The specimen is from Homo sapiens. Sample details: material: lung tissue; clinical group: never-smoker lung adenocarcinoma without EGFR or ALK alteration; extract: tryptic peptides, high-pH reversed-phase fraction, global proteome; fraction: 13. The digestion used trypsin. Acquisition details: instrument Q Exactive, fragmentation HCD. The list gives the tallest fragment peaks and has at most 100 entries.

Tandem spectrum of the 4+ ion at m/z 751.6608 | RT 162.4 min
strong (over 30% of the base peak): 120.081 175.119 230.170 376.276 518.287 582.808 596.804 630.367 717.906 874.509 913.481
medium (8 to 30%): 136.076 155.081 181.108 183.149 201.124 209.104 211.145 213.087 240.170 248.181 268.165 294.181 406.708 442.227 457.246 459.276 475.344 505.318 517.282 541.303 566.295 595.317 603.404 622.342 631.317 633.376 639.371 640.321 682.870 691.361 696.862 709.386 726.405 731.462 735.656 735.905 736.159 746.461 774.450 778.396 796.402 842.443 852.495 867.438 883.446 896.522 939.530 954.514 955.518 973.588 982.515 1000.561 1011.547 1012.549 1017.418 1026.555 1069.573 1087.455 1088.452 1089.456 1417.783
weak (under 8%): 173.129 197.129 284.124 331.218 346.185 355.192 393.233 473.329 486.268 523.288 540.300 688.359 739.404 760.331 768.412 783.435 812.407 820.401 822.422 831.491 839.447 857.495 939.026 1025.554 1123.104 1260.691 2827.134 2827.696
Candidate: [TMT6plex]-TQYSSAM[Oxidation]LESLLPGIRDLSLPPVDR (0.90)
Calculated mass: 3002.5950 Da
Bond coverage: 14 of 24
Protein match: Puromycin-sensitive aminopeptidase (NPEPPS, P55786)
Location: 591-615
Organism: Homo sapiens
Order not shown by the fragments: M7-L8, S10-L11, P13-R16, S19-P21, P22-D24
Interpreted peaks:
175.12	y1
486.27	y4
783.44	y7
896.52	y8
1011.55	y9
717.91	y13++
774.45	y14++
874.51	y16++
939.03	y17++
331.22	b1
459.28	b2
622.34	b3
796.40	b5
867.44	b6
566.30	y5-NH3
1417.78	y13-NH3
691.36	b4-H2O
778.40	b5-H2O
768.41	a5
839.45	a6
735.66	precursor-CH4SO++++
268.17	int LPG
294.18	int PPV
136.08	immonium Y
230.17	cleaved tag
735.91	precursor-CH4SO++++ isotope
736.16	precursor-CH4SO++++ 2nd isotope